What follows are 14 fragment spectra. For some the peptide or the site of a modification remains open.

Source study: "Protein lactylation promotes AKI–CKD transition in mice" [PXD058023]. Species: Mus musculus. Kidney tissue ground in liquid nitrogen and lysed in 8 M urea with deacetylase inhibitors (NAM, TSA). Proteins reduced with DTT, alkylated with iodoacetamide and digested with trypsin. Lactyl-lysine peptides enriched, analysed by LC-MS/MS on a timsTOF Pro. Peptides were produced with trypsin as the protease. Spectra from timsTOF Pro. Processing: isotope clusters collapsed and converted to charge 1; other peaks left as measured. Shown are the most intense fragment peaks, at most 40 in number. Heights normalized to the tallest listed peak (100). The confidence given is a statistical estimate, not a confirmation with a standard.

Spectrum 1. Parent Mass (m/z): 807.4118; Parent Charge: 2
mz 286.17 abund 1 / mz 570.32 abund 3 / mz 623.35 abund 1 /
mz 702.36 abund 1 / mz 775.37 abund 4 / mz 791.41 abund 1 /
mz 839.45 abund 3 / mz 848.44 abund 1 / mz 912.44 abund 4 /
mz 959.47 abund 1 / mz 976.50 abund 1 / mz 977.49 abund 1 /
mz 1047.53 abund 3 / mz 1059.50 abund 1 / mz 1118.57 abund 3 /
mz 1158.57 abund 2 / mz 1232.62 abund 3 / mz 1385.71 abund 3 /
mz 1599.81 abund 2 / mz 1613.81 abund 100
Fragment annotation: y5 775.37, y6 912.44, y7 1059.50, y8 1158.57, y10 1385.71, b7 839.45, parent 1613.81
Peptide: LDNIVFHPK(+86.04)EC(+57.02)R (prob. 0.30)

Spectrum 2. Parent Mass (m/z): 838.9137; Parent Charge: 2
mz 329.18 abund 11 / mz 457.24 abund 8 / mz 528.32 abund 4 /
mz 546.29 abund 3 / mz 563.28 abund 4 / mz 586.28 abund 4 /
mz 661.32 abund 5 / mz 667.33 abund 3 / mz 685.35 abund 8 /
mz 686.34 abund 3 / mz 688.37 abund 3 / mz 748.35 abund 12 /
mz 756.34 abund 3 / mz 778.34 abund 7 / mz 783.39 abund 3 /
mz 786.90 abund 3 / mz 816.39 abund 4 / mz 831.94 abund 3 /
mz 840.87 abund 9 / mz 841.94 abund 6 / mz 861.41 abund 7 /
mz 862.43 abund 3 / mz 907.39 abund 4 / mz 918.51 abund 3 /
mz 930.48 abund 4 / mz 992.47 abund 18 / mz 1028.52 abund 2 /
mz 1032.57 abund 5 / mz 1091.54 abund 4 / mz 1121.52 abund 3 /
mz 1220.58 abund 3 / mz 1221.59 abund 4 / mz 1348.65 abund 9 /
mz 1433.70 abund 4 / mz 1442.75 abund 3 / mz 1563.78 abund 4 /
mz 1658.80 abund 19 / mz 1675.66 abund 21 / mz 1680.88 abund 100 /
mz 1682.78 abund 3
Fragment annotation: y4 546.29, y5 661.32, y6 748.35, y8 992.47, y9 1091.54, y10 1220.58, y11 1348.65, b2 329.18, b3 457.24, b4 586.28, b5 685.35, b6 816.39
Peptide: NK(+86.04)QEVMISDLEER (prob. 0.90)
Chemical formula: C69H117N19O27S | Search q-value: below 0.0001

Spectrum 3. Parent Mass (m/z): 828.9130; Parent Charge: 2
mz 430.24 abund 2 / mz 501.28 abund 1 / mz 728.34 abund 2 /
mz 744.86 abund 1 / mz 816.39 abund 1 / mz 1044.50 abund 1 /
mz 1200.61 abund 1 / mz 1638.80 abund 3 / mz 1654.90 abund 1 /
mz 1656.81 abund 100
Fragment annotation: y3 430.24, y4 501.28, y7 816.39, y9 1044.50, y12^2+ 744.86, b6 728.34, parent 1656.81
Peptide: PATEK(+86.04)DLAEDAPWK (prob. 0.40)

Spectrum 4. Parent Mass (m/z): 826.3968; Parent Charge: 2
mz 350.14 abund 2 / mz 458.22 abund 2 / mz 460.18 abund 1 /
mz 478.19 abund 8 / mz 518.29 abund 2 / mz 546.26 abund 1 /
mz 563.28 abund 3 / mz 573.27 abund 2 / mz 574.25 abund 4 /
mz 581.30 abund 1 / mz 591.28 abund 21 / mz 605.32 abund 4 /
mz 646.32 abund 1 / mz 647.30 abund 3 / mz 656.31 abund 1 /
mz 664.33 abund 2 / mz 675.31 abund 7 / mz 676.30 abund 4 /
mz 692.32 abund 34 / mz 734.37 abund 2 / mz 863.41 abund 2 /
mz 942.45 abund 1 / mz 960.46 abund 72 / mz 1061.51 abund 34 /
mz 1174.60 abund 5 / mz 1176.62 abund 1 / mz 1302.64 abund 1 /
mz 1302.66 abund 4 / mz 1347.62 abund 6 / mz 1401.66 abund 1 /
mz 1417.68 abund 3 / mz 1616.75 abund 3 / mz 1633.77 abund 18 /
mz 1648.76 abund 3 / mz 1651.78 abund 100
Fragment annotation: y3 518.29, y4 605.32, y5 734.37, y6 863.41, y7 960.46, y8 1061.51, y9 1174.60, y10 1302.66, y11 1417.68, b3 350.14, b4 478.19, b5 591.28, b6 692.32, y7-18 942.45, b4-18 460.18, b5-18 573.27, b5-17 574.25, a5 563.28, a6 664.33, parent 1651.78, internal-DQLT 458.22
Peptide: SFDQLTPEESK(+86.04)ER (prob. 0.90)
Chemical formula: C70H110N18O28 | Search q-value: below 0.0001

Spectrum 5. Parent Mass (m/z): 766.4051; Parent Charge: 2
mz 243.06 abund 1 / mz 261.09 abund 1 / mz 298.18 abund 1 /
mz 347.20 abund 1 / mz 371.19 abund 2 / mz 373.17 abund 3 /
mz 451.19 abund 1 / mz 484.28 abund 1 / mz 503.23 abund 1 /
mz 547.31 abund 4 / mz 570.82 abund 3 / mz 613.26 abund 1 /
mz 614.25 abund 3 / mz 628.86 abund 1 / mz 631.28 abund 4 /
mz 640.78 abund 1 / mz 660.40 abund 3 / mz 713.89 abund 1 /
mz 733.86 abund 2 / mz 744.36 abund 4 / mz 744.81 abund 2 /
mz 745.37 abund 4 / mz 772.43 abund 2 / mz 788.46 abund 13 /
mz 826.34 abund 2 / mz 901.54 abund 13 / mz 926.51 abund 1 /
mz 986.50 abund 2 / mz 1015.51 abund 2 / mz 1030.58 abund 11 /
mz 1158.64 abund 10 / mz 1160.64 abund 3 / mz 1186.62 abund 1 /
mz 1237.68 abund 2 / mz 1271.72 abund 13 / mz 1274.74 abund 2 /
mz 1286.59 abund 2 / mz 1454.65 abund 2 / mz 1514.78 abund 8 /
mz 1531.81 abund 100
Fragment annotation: y4 547.31, y5 660.40, y6 788.46, y7 901.54, y8 1030.58, y9 1158.64, y10 1271.72, b2 261.09, b5 631.28, b6 744.36, y9-18^2+ 570.82, b5-18 613.26, b5-17 614.25, parent 1531.81, internal-IQEI 484.28
Peptide: MEIQEIQLK(+72.02)EAK (prob. 0.40) / MELQEIQLK(+72.02)EAK (prob. 0.30)

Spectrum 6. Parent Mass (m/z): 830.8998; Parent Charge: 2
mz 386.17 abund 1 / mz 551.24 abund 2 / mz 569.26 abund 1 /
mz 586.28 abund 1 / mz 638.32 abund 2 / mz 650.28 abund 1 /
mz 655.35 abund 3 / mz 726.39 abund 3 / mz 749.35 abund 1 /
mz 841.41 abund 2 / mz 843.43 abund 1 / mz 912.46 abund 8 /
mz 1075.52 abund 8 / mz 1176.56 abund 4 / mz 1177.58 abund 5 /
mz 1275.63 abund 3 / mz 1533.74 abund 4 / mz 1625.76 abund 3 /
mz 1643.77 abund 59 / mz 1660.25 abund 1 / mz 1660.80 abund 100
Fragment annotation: y4 655.35, y5 726.39, y6 841.41, y7 912.46, y8 1075.52, y9 1176.56, y10 1275.63, y10^2+ 638.32, b4 386.17, b6 586.28, b7 749.35, b6-17 569.26, parent 1660.80
Peptide: QAGEVTYADAHK(+86.04)ER (prob. 0.85)
Chemical formula: C70H109N21O26 | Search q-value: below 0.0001

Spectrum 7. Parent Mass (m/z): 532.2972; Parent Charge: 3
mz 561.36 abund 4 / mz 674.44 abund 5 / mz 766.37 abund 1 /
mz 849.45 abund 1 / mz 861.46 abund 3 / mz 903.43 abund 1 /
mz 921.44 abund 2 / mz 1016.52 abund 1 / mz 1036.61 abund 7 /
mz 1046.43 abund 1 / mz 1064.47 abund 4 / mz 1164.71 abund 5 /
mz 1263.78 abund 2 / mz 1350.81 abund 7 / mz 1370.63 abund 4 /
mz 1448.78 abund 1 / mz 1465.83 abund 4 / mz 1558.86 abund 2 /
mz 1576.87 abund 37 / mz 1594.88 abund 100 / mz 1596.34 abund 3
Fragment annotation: y4 561.36, y5 674.44, y9 1036.61, y10 1164.71, y11 1263.78, y12 1350.81, y13 1465.83, b9 921.44, b13 1448.78, b8-18 766.37, b9-18 903.43, b10-18 1016.52, parent 1594.88
Peptide: EDSVKPGAHLTVK(+86.04)K (prob. 0.90)
Chemical formula: C70H119N19O23 | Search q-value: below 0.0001

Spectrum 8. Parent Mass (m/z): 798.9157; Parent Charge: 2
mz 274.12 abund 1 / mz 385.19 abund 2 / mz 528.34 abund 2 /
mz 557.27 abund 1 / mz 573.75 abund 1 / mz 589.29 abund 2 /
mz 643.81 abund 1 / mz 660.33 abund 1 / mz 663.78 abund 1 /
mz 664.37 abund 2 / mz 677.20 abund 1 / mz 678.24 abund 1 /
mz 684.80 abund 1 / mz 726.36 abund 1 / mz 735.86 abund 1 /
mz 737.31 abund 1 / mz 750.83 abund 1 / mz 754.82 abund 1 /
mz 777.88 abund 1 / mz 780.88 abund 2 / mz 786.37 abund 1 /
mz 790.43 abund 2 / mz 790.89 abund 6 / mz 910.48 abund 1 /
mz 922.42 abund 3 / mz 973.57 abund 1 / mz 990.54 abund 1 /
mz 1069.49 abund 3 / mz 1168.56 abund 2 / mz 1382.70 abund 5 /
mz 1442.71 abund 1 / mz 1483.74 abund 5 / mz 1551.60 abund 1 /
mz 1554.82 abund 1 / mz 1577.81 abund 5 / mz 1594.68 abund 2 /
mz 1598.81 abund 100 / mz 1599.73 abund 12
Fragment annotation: y5 589.29, y6 660.33, y8 922.42, y9 1069.49, y10 1168.56, y11 1382.70, y12 1483.74, b4 528.34, b6 790.43
Peptide: ITK(+86.04)VFDFAGEEVR (prob. 0.40)

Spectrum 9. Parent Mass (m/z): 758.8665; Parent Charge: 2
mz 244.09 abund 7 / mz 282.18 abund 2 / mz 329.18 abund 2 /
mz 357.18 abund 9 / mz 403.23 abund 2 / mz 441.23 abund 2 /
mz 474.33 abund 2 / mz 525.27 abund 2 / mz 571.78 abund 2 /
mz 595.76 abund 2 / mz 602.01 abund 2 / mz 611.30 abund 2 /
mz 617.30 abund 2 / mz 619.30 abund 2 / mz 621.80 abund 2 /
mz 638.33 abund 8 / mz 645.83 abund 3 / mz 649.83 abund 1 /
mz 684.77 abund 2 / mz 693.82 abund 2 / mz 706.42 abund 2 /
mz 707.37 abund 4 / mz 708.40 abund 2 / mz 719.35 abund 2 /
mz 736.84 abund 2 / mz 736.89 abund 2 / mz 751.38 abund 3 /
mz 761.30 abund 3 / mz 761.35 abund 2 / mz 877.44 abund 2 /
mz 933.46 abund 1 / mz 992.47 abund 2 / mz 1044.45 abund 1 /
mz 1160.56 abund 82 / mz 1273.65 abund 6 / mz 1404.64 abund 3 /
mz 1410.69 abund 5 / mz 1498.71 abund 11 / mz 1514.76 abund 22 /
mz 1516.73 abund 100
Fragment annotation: y3 474.33, y6 877.44, y7 992.47, y9 1160.56, y10 1273.65, b2 244.09, b3 357.18, b5 525.27, y9-18^2+ 571.78, a3 329.18, parent 1516.73, internal-LPA 282.18
Peptide: DQLPADEC(+57.02)NK(+86.04)LK (prob. 0.30) / DQLPADEC(+57.02)NKLK(+86.04) (prob. 0.05)

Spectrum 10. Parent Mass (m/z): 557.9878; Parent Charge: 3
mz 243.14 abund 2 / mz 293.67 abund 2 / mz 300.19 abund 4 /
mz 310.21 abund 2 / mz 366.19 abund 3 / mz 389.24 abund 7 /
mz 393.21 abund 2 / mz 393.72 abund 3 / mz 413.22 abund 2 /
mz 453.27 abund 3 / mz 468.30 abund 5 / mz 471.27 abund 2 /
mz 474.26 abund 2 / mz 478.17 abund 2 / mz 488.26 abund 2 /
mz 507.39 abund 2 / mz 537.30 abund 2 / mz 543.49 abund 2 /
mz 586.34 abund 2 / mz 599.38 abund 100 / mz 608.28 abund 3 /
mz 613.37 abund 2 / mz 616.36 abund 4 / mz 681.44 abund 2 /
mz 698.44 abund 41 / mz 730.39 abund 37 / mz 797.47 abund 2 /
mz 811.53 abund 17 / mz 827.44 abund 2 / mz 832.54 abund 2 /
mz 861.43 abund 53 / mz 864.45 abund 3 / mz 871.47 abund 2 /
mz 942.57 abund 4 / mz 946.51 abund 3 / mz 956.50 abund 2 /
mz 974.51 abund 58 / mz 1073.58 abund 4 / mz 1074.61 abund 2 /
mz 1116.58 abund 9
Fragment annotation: y3 389.24, y5 599.38, y5^2+ 300.19, y6 698.44, y7 811.53, y8 942.57, b3 468.30, b5 730.39, b6 861.43, b7 974.51, b8 1073.58, b8^2+ 537.30, b7-18 956.50, a7 946.51, internal-IVP 310.21, internal-PILE 453.27
Peptide: RP(+15.99)K(+70.04)FDMIVPILEK (prob. 0.40)

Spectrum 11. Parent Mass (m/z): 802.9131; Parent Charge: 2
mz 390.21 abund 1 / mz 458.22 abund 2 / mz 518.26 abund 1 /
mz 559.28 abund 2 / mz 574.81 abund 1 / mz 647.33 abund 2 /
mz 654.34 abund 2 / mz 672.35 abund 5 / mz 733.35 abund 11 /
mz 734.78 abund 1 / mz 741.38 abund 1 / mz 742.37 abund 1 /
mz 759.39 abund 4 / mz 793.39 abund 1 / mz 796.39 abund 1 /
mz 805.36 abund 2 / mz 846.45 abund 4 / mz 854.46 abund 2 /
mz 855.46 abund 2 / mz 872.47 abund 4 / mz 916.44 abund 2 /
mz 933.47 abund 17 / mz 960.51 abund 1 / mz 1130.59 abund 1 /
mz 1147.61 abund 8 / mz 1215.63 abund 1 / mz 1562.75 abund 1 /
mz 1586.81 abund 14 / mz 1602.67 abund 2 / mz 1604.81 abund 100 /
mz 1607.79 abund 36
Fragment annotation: y4 390.21, y5 518.26, y7 733.35, y8 846.45, y9 933.47, y10 1147.61, b5 458.22, b6 672.35, b7 759.39, b8 872.47, b11 1215.63, y9-17 916.44, y10-17 1130.59, b6-18 654.34, b7-18 741.38, b7-17 742.37, b8-18 854.46, b8-17 855.46, parent 1604.81
Peptide: GGETIK(+86.04)SISQQSGAR (prob. 0.40)

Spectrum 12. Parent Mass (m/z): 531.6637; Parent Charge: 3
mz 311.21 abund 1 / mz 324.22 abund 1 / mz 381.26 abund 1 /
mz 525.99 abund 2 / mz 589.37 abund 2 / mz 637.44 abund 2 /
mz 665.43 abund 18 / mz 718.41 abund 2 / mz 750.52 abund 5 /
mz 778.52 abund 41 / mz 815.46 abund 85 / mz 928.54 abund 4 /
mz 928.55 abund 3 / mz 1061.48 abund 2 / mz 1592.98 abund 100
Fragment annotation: y4 589.37, y5 718.41, y6 815.46, y7 928.54, b6 665.43, b7 778.52, a6 637.44, a7 750.52, parent 1592.98
Peptide: KKPTPIIPEK(+86.04)TVR (prob. 0.40)

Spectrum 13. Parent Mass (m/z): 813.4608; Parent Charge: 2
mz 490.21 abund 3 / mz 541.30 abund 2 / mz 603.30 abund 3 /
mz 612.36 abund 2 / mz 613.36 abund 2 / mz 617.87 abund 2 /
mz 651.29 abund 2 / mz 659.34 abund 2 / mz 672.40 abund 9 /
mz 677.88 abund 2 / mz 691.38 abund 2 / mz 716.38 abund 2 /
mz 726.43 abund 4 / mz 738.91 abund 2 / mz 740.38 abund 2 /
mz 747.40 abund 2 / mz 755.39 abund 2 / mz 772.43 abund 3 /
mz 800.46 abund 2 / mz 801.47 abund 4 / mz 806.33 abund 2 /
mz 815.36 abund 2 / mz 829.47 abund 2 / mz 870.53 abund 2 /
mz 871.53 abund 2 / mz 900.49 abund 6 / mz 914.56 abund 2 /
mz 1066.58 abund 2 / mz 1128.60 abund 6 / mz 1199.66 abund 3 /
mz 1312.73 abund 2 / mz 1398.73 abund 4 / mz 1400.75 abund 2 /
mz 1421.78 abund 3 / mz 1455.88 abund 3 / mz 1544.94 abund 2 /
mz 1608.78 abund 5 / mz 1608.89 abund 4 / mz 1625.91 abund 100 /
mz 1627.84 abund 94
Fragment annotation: y5 659.34, y6 772.43, y7 900.49, y9 1128.60, y10 1199.66, y11 1312.73, b5 613.36, b6 726.43, parent 1625.91
Peptide: VK(+86.04)LADIQIEQLNR (prob. 0.40)

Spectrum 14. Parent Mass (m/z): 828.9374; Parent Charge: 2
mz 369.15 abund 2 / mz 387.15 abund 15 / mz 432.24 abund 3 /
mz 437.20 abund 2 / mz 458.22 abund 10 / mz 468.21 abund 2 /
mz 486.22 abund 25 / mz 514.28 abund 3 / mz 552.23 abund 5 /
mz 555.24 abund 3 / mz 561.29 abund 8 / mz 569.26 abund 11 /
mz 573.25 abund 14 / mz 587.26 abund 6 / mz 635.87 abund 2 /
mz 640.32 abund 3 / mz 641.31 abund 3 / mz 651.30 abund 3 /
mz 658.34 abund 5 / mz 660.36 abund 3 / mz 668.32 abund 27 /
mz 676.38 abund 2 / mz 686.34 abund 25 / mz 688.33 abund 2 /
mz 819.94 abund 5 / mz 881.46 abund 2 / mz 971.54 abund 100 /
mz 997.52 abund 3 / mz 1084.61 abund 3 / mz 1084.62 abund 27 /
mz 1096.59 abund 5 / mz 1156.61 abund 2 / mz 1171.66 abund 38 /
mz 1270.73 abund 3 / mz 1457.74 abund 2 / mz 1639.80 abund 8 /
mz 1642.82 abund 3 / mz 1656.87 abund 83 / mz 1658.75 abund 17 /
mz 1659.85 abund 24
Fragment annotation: y4 432.24, y5 561.29, y6 660.36, y8 971.54, y9 1084.62, y10 1171.66, y11 1270.73, y11^2+ 635.87, b4 387.15, b5 486.22, b6 573.25, b7 686.34, b9 997.52, b10 1096.59, b4-18 369.15, b5-18 468.21, b6-18 555.24, b7-18 668.32, a5 458.22, a7 658.34, parent-18^2+ 819.94, parent 1656.87
Peptide: GDVDVSLPK(+86.04)VEGDLK (prob. 0.90)
Chemical formula: C72H121N17O27 | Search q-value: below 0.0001